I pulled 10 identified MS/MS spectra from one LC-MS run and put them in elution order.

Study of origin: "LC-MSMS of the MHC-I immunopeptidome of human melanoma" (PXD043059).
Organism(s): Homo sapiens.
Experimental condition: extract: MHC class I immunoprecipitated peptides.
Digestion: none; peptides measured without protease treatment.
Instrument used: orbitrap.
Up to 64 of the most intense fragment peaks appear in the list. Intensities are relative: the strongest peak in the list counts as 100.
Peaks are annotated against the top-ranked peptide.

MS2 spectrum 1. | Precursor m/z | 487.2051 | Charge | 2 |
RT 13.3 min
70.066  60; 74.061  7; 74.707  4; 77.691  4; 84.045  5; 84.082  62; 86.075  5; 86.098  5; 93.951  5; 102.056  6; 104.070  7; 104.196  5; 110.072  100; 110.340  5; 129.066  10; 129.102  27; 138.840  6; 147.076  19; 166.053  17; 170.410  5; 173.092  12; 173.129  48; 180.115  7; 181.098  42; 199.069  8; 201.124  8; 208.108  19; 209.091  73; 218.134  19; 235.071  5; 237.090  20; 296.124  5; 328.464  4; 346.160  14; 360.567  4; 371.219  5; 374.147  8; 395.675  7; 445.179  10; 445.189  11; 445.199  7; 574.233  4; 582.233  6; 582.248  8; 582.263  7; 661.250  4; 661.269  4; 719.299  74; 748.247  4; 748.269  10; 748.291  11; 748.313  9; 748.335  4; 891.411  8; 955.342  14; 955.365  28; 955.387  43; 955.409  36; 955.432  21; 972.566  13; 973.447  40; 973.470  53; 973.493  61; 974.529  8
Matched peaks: 70.066 -> imm P, 84.045 -> imm E-H2O, 102.056 -> imm E, 110.072 -> imm H, 166.053 -> y1, 173.092 -> y2-CH4SO, 208.108 -> b2-H2O, 209.091 -> b2-NH3, 237.090 -> y2, 296.124 -> b3-NH3, 374.147 -> y3, 395.675 -> b8-H2O^2, 445.189 -> y4, 574.233 -> y5, 582.248 -> b6-H2O, 661.269 -> y6, 719.299 -> b7-H2O, 748.291 -> y7
Potential peptides: {"QPSSEAHAM(+15.99)": "99%"}
Chemical formula: C38H60N12O16S | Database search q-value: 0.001 | Species: Homo sapiens | Precursor neutral mass: 972.396 Da

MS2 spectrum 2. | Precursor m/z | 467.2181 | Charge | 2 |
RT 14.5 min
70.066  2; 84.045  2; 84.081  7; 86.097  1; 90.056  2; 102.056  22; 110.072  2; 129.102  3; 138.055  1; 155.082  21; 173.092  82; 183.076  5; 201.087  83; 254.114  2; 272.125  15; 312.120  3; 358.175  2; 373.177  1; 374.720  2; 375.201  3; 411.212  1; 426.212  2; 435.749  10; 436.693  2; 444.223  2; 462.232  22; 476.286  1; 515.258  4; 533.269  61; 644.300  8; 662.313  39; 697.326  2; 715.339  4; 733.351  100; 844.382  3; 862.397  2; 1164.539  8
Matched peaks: 84.045 -> imm E-H2O, 90.056 -> y1, 102.056 -> imm E, 173.092 -> a2, 183.076 -> b2-H2O, 201.087 -> b2, 254.114 -> b3-H2O, 272.125 -> b3, 358.175 -> b7^2, 375.201 -> y3, 444.223 -> y4-H2O, 462.232 -> y4, 515.258 -> y5-H2O, 533.269 -> y5, 644.300 -> y6-H2O, 662.313 -> y6, 697.326 -> b7-H2O, 715.339 -> b7, 733.351 -> y7, 844.382 -> b8, 862.397 -> y8
Potential peptides: {"AEAEASREA": "99%"}
Chemical formula: C36H60N12O17 | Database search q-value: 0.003 | Species: Homo sapiens | Precursor neutral mass: 932.422 Da

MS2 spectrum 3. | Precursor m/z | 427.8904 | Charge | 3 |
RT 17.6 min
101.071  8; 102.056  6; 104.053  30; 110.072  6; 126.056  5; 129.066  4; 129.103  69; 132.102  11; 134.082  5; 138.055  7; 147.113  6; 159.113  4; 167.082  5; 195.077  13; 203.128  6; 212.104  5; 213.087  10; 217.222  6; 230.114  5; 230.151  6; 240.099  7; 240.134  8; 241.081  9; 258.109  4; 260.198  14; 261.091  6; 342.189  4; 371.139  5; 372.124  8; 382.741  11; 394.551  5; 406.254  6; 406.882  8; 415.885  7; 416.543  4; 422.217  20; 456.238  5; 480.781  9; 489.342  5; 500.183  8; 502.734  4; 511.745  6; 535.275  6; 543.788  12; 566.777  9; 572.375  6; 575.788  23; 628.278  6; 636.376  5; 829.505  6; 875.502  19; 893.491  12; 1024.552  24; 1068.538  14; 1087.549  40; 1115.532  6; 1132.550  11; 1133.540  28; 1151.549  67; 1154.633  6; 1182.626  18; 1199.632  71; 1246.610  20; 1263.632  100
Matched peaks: 101.071 -> a1, 102.056 -> imm E, 104.053 -> imm M, 132.102 -> y1, 230.114 -> a2, 240.099 -> b2-H2O, 241.081 -> b2-NH3, 258.109 -> b2, 260.198 -> y2, 342.189 -> y8^3, 371.139 -> b3-H2O, 372.124 -> b3-NH3, 382.741 -> y6^2, 422.217 -> precursor-NH3^3, 489.342 -> y4, 500.183 -> b4-H2O, 502.734 -> b8-H2O^2, 511.745 -> b8^2, 566.777 -> b9-H2O^2, 572.375 -> y5-CH4SO, 575.788 -> b9^2, 628.278 -> b5-H2O, 636.376 -> y5, 875.502 -> y7-H2O, 1024.552 -> y8, 1132.550 -> b9-H2O, 1133.540 -> b9-NH3
Potential peptides: {"QEMEKM(+15.99)TKKI": "99%"}
Chemical formula: C53H96N14O18S2 | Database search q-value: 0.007 | Precursor neutral mass: 1280.649 Da

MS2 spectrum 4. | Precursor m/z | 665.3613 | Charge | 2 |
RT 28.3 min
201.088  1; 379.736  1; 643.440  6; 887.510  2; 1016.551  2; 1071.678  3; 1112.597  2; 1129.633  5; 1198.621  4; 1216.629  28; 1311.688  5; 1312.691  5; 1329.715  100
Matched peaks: 201.088 -> b2, 379.736 -> y6^2, 643.440 -> y5, 887.510 -> y7, 1016.551 -> y8, 1129.633 -> y9, 1198.621 -> b10, 1329.715 -> precursor
Potential peptides: {"AEIEEDKARRI": "90%"}
Chemical formula: C55H96N18O20 | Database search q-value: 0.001 | Species: Homo sapiens | Precursor neutral mass: 1328.708 Da

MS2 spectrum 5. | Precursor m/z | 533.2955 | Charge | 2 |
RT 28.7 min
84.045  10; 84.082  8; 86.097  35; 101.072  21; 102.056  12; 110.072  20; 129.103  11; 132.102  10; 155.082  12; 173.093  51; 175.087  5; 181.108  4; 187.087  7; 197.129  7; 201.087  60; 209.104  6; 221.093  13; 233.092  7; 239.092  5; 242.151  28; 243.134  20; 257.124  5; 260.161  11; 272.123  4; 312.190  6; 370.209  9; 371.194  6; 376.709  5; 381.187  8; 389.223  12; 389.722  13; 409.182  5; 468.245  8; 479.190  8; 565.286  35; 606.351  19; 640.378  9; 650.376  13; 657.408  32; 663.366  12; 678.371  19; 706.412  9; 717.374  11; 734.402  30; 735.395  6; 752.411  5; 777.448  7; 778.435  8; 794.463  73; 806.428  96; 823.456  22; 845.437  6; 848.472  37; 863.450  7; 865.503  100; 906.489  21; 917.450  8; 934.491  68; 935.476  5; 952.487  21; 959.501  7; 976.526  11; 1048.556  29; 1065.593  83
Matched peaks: 84.045 -> imm E-H2O, 86.097 -> imm L/I, 101.072 -> imm Q, 102.056 -> imm E, 110.072 -> imm H, 132.102 -> y1, 173.093 -> a2, 181.108 -> internal-AH-CO, 201.087 -> b2, 209.104 -> internal-AH, 242.151 -> y2-H2O, 243.134 -> y2-NH3, 257.124 -> internal-QQ, 260.161 -> y2, 272.123 -> b3, 370.209 -> y3-H2O, 371.194 -> y3-NH3, 381.187 -> a4, 389.223 -> y6-NH3^2, 409.182 -> b4, 565.286 -> b5, 640.378 -> y5-NH3, 650.376 -> a6, 657.408 -> y5, 678.371 -> b6, 778.435 -> a7, 794.463 -> y6, 806.428 -> b7, 848.472 -> y7-NH3, 865.503 -> y7, 906.489 -> a8, 934.491 -> b8, 976.526 -> y8-H2O
Potential peptides: {"AEAHRIQQI": "99%"}
Chemical formula: C45H76N16O14 | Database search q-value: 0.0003 | Species: Homo sapiens | Precursor neutral mass: 1064.576 Da

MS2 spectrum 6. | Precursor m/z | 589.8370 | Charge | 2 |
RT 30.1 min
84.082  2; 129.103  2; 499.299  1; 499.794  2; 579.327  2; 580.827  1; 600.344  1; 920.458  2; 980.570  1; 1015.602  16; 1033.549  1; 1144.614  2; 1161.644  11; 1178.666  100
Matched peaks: 84.082 -> imm K-NH3, 499.299 -> b8^2, 579.327 -> y4, 580.827 -> precursor-H2O^2, 600.344 -> b5, 920.458 -> y7-NH3, 980.570 -> b8-NH3, 1033.549 -> y8-NH3, 1178.666 -> precursor
Potential peptides: {"KLSRDRLQY": "90%"}
Chemical formula: C51H87N17O15 | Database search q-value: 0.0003 | Species: Homo sapiens | Precursor neutral mass: 1177.659 Da

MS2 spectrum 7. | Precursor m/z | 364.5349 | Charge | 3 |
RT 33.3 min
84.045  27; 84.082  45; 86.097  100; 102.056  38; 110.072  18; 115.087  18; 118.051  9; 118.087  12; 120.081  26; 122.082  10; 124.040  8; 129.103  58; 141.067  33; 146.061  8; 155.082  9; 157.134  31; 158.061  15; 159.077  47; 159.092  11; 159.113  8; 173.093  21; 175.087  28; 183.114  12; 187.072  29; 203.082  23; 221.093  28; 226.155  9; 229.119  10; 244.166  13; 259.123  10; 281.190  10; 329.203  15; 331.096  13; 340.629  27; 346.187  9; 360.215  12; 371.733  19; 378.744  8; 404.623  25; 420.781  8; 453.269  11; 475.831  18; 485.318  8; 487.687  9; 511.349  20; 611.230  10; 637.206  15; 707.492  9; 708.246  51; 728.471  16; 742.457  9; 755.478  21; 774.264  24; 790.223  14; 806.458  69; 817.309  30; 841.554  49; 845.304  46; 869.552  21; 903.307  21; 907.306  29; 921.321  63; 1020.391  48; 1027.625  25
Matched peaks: 84.045 -> imm E-H2O, 84.082 -> imm K-NH3, 86.097 -> imm L/I, 102.056 -> imm E, 118.087 -> y1, 159.077 -> a2, 187.072 -> b2, 360.215 -> y6^2, 453.269 -> y8^2, 485.318 -> y4-CH4SO, 742.457 -> y7-CH4SO, 806.458 -> y7
Potential peptides: {"GEVSGLM(+15.99)RKV": "90%"}
Chemical formula: C45H82N14O15S | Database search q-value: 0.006 | Species: Homo sapiens | Precursor neutral mass: 1090.583 Da

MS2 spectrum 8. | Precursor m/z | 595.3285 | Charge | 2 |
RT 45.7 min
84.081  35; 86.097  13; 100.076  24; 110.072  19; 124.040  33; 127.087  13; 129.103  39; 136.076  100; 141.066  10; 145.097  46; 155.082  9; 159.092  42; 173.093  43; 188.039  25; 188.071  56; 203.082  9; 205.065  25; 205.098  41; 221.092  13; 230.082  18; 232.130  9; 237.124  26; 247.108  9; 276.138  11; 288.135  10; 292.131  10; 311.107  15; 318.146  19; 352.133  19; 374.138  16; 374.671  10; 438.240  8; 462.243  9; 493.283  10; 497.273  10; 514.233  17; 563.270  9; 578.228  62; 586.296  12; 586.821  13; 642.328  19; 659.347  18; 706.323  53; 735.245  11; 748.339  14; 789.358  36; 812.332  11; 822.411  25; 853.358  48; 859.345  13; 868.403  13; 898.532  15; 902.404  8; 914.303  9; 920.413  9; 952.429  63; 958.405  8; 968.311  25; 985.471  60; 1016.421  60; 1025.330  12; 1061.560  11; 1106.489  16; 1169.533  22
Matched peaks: 84.081 -> imm K-NH3, 86.097 -> imm L/I, 159.092 -> imm W, 205.098 -> y1, 292.131 -> y2, 493.283 -> b8^2, 586.821 -> precursor-NH3^2, 898.532 -> b7, 1061.560 -> y8
Potential peptides: {"KALRWKDSW": "90%"}
Chemical formula: C56H84N16O13 | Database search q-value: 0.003 | Species: Homo sapiens | Precursor neutral mass: 1188.642 Da

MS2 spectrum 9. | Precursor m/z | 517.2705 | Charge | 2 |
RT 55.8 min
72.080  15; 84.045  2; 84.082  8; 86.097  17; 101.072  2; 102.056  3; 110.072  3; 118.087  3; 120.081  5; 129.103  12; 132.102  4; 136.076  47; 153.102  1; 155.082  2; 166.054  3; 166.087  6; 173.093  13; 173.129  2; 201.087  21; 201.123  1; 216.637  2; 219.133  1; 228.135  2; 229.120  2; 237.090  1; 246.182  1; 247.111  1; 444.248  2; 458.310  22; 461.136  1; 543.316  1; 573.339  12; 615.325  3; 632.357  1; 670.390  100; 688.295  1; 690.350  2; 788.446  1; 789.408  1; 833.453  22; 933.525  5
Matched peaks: 84.045 -> imm E-H2O, 86.097 -> imm L/I, 102.056 -> imm E, 132.102 -> y1, 136.076 -> imm Y, 173.093 -> a2, 201.087 -> b2, 458.310 -> y4, 573.339 -> y5, 670.390 -> y6, 833.453 -> y7
Potential peptides: {"AEYPDGRII": "99%"}
Chemical formula: C46H72N12O15 | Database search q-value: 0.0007 | Species: Homo sapiens | Precursor neutral mass: 1032.526 Da

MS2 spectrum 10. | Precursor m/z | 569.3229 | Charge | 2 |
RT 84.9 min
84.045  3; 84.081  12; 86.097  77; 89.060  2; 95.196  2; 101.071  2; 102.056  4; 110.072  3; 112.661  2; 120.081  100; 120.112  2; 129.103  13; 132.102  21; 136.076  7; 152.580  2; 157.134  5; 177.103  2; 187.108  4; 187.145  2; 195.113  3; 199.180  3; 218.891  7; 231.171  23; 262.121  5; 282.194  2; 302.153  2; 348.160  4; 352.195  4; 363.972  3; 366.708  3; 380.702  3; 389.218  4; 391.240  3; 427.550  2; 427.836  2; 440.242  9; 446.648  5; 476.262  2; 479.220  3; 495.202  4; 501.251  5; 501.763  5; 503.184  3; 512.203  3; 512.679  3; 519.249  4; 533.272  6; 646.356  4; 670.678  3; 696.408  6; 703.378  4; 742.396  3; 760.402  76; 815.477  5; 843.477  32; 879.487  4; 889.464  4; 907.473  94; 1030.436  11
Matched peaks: 84.081 -> imm K-NH3, 86.097 -> imm L/I, 120.081 -> imm F, 132.102 -> y1, 231.171 -> y2, 262.121 -> internal-GGF, 348.160 -> internal-M(+15.99)LS, 352.195 -> b7^2, 380.702 -> b8^2, 389.218 -> b3, 476.262 -> b4, 533.272 -> b5, 646.356 -> b6, 696.408 -> b8-CH4SO, 703.378 -> b7, 742.396 -> b8-H2O, 760.402 -> b8, 843.477 -> b9-CH4SO, 889.464 -> b9-H2O, 907.473 -> b9
Potential peptides: {"KM(+15.99)LSGIGGFVL": "99%"}
Chemical formula: C52H88N12O14S | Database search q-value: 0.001 | Precursor neutral mass: 1136.631 Da